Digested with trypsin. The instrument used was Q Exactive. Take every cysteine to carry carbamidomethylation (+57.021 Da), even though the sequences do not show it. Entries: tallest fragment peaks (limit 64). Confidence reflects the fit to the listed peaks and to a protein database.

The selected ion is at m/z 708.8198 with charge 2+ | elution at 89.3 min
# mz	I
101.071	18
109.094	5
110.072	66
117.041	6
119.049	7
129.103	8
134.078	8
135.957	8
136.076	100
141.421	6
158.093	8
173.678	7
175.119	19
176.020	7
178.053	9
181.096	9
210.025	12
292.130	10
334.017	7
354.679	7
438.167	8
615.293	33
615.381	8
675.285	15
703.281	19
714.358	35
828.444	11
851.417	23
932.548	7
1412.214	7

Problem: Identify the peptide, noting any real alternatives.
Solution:
- [-17.0265]-QYYQHVYNYR (99%)

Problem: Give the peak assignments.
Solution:
Y immonium 136.076
H immonium 110.072
y5 714.358
y4 615.293
y6 851.417
b5 703.281
y1 175.119
Q immonium 101.071
a5 675.285
internal YQ 292.130
b3 438.167
y1-NH3 158.093

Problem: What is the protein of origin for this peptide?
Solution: Rhodanese domain-containing protein (LtaPh_3035700, A0A640KTV9, Leishmania tarentolae), residues 154 to 163.